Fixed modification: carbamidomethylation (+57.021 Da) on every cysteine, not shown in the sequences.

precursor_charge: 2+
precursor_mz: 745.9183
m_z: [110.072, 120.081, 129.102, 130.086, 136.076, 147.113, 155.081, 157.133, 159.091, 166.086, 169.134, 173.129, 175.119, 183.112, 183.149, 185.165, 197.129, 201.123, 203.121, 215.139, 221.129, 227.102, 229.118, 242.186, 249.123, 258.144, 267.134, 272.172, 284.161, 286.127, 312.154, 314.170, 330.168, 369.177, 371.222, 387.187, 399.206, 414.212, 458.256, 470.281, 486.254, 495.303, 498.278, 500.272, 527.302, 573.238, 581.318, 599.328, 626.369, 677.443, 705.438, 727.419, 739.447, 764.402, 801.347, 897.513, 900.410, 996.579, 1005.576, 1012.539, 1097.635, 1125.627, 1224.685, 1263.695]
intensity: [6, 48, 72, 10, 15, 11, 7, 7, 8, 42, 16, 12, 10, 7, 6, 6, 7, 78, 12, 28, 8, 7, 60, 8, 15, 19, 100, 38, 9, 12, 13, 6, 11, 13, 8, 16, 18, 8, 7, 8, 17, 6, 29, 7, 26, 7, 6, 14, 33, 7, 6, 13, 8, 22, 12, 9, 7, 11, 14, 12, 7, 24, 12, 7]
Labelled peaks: 166.09 y1, 267.13 y2, 764.40 y7, 1005.58 y9, 229.12 b2, 330.17 b3, 387.19 b4, 486.25 b5, 599.33 b6, 1012.54 b10, 1125.63 b11, 1224.69 b12, 249.12 y2-H2O, 312.15 b3-H2O, 369.18 b4-H2O, 581.32 b6-H2O, 201.12 a2, 458.26 a5, 1097.64 a11, 155.08 int(PG), 242.19 int(IK), 258.14 int(TGV), 399.21 int(PGMI), 120.08 imm F
Proposed peptide: VETGVIKPGMIVTF
Confidence in the match: very high, 99%
PTMs: none
Source protein: Elongation factor 1-alpha (LOC104581282, I1GMP2)
Residues: 255-268
Precursor neutral mass: 1489.822 Da
Termini: one end was not made by the enzyme
Residues whose order the peaks leave open: V1-E2, P8-M10

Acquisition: Derived from Brachypodium distachyon. Conditions of this sample: material: leaf; health: healthy; extract: co-immunoprecipitation eluate, in-gel trypsin digest. Proteolysis was carried out with trypsin. Acquisition instrument: Q Exactive HF. The software merged each recognised isotope cluster into one peak at charge 1.